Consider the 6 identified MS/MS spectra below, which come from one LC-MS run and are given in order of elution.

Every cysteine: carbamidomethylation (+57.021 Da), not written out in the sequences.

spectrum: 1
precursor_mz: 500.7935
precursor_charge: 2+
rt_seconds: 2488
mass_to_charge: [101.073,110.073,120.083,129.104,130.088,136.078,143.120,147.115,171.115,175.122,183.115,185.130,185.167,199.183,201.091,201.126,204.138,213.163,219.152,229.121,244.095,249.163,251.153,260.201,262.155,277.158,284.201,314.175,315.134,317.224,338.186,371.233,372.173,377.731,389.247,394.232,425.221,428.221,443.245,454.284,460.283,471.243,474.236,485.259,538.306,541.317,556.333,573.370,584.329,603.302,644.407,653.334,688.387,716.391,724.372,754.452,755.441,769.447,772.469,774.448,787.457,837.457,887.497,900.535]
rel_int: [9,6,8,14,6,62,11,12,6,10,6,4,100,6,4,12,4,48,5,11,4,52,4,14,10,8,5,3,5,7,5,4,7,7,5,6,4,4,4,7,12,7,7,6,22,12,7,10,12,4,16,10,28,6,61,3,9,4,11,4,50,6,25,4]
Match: IDQALAELK (confidence 0.99)
PTMs: none | Protein: Amino acid ABC transporter substrate-binding protein (RAK27_16340, A0AAW9JXA4)
Peak assignments:
immonium Q 101.073
y1-H2O 129.104
y1-NH3 130.088
y1 147.115
a2 201.126
b2 229.121
y2 260.201
y3-H2O 371.233
y7-H2O²⁺ 377.731
y3 389.247
b4 428.221
y4 460.283
y5 573.370
y6 644.407
y7-H2O 754.452
y7-NH3 755.441
y7 772.469
y8 887.497
Another precursor seems to contribute: YIADLSYR (2+), giving y1 175.122, b2 277.158, y2 338.186, y3 425.221, y4 538.306, y5 653.334, y6 724.372, y7 837.457

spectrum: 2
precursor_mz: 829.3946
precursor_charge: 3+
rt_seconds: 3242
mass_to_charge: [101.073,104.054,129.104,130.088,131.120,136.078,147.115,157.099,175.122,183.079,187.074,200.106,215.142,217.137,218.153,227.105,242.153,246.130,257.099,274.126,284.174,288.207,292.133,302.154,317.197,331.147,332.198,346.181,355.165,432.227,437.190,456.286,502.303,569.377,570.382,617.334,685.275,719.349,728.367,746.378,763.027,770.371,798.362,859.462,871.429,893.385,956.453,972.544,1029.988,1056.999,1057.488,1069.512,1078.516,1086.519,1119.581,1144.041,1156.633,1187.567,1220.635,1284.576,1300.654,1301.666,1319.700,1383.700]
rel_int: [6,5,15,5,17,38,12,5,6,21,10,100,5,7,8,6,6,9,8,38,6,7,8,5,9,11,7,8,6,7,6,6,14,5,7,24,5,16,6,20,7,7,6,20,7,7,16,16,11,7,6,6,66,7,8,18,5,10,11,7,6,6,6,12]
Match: AQMPFGSIVAEAGEKEYMDDAAR (confidence 0.90)
PTMs: none | Protein: Nitroreductase family protein (RAK27_17615, A0AAW9JVB8)
Peak assignments:
immonium Q 101.073
immonium M 104.054
immonium Y 136.078
y1 175.122
b2-NH3 183.079
internal GE 187.074
b2 200.106
internal FGS 292.133
internal PFG 302.154
y3 317.197
b3 331.147
y4 432.227
y20³⁺ 719.349
y21³⁺ 763.027
y18²⁺ 956.453
y19²⁺ 1029.988
y20-H2O²⁺ 1069.512
y20²⁺ 1078.516
y21²⁺ 1144.041
y11 1284.576
Another precursor seems to contribute: LCYTM[Oxidation]LLENGLNAK (2+), giving y1 147.115, y2 218.153, b2 274.126, y3 332.198, b3 437.190, y5 502.303, b5 685.275, b6 798.362

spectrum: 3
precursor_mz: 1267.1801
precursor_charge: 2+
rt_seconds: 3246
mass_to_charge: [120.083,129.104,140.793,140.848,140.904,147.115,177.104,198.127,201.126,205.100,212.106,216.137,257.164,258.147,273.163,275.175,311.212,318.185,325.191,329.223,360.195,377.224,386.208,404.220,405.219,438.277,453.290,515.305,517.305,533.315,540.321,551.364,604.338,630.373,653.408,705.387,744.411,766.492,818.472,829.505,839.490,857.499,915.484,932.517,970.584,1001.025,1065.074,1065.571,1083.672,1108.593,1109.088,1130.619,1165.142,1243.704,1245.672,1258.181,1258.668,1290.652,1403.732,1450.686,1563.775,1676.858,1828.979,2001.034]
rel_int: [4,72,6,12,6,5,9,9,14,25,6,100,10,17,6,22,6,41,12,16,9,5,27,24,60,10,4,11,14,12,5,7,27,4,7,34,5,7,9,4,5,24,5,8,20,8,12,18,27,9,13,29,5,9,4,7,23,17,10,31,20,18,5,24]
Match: GFLSKPNILICCPTNITSIEQK (confidence 0.99)
PTMs: only the fixed ones
Peak assignments:
immonium F 120.083
y1-H2O 129.104
y1 147.115
a2 177.104
internal SK-H2O 198.127
internal LS 201.126
b2 205.100
internal PN 212.106
internal SK 216.137
y2-H2O 257.164
y2-NH3 258.147
y2 275.175
internal LSK-H2O 311.212
b3 318.185
internal PNI 325.191
internal LSK 329.223
a4 377.224
y3-H2O 386.208
y3 404.220
b4 405.219
internal PNIL 438.277
internal KPNI 453.290
b5-H2O 515.305
y4 517.305
b5 533.315
internal PNILI 551.364
y5 604.338
b6 630.373
y6 705.387
b7 744.411
y7 818.472
a8 829.505
b8-H2O 839.490
b8 857.499
y8-NH3 915.484
y8 932.517
b9 970.584
y17²⁺ 1001.025
y18²⁺ 1065.074
b19²⁺ 1065.571
b10 1083.672
y19²⁺ 1108.593
y19²⁺ isotope 1109.088
y10 1130.619
y20²⁺ 1165.142
b11 1243.704
precursor-H2O²⁺ 1258.181
precursor-NH3²⁺ 1258.668
y11 1290.652
b12 1403.732
y12 1450.686
y13 1563.775
y14 1676.858
b16 1828.979
y17 2001.034

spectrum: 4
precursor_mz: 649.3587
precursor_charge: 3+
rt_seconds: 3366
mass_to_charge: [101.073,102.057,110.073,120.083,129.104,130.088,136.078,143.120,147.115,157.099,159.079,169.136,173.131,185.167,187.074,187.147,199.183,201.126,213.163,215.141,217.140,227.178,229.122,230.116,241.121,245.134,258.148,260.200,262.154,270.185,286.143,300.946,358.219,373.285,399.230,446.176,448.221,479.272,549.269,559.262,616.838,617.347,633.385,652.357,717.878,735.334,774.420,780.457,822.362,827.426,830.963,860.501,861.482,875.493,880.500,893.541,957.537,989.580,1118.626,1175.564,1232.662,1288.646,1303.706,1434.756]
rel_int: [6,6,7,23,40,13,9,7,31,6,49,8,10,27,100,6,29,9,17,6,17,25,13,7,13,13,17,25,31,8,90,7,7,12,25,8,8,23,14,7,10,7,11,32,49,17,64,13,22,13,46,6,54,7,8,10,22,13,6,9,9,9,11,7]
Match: DAVIIMANEKPEFDILK (confidence 0.99)
PTMs: none | Protein: Serine hydrolase (RAK27_01975, A0AAW9JZ55)
Peak assignments:
immonium E 102.057
immonium F 120.083
y1-H2O 129.104
y1-NH3 130.088
y1 147.115
a2 159.079
internal VI-CO 185.167
b2 187.074
y3²⁺ 187.147
internal II-CO 199.183
internal DI-CO 201.126
internal VI 213.163
internal IM-CO 217.140
internal II 227.178
internal DI 229.122
internal IM 245.134
a3 258.148
y2 260.200
b3 286.143
internal IIM 358.219
y3 373.285
b4 399.230
internal MANE 446.176
y10²⁺ 616.838
y11²⁺ 652.357
y12²⁺ 717.878
y13²⁺ 774.420
y14²⁺ 830.963
y7 861.482
y15²⁺ 880.500
y8 989.580
y9 1118.626
y10 1232.662
y11 1303.706
y12 1434.756
Another precursor seems to contribute: KPFFIFLTQSGETADSR (3+), giving y2 262.154, y4 448.221, y5 549.269, b5 633.385, y7 735.334, b6 780.457, b7 893.541

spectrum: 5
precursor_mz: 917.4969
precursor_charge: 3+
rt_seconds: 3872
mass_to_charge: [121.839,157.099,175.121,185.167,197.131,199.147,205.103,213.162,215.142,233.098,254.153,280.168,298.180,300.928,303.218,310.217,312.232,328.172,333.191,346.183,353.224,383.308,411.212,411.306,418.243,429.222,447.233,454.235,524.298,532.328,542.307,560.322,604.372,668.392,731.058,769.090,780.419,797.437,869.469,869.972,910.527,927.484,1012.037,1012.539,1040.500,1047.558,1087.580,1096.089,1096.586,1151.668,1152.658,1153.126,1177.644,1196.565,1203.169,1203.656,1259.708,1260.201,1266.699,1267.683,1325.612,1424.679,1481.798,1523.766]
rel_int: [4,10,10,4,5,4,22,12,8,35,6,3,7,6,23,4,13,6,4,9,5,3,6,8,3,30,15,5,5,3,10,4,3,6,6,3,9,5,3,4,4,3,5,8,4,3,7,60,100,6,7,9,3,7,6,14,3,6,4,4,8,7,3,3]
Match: TMITLPAGIDQETLDQIIEHLDKR (confidence 0.99)
PTMs: none | Protein: Cyclic di-AMP binding protein CbpA (cbpA, A0AAW9JZP9)
Peak assignments:
y1 175.121
internal IT-H2O 197.131
a2 205.103
internal IT 215.142
b2 233.098
y2 303.218
b3-H2O 328.172
b3 346.183
y3 418.243
b4-H2O 429.222
b4 447.233
internal PAGID 454.235
b5-H2O 542.307
b5 560.322
y5 668.392
y6 797.437
y14²⁺ 869.469
y14²⁺ isotope 869.972
y7 910.527
y17²⁺ 1012.037
y17²⁺ isotope 1012.539
y18²⁺ 1047.558
y19-NH3²⁺ 1087.580
y19²⁺ 1096.089
y19²⁺ isotope 1096.586
y9 1151.668
y10 1266.699
Another precursor seems to contribute: VLVVVESDNDFATLSAR (2+), giving b2 213.162, b3 312.232, y3 333.191, y11 1196.565, y12 1325.612, y13 1424.679

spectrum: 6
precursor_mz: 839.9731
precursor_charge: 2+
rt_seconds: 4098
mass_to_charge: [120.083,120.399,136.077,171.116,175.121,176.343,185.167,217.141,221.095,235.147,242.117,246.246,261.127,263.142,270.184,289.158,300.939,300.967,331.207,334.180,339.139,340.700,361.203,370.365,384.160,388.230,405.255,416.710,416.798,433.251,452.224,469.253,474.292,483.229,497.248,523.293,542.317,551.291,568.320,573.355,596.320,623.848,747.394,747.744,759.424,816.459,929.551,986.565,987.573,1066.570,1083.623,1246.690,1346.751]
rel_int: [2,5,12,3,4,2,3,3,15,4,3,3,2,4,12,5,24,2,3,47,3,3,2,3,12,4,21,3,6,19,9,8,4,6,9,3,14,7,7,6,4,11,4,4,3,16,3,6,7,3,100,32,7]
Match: YGLVYPGIGWVLWR (confidence 0.99)
PTMs: none | Protein: Glutamate decarboxylase (RAK27_01765, A0AAW9K1S3)
Peak assignments:
immonium Y 136.077
internal GL 171.116
y1 175.121
b2 221.095
internal VY-CO 235.147
internal YP 261.127
internal VY 263.142
internal GLV 270.184
b3 334.180
y2 361.203
a4 405.255
b4 433.251
y3 474.292
y9²⁺ 542.317
a5 568.320
y4 573.355
b5 596.320
y10²⁺ 623.848
y6 816.459
y7 929.551
y8 986.565
y8 isotope 987.573
y9 1083.623
y10 1246.690

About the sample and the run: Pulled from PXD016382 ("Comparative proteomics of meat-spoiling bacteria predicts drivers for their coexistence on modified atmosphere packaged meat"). Conditions of this sample: material: bacterial cells; medium: meat simulation medium; time: exponential growth phase. The digestion used trypsin. How were the spectra acquired? On Q Exactive HF-X, using HCD.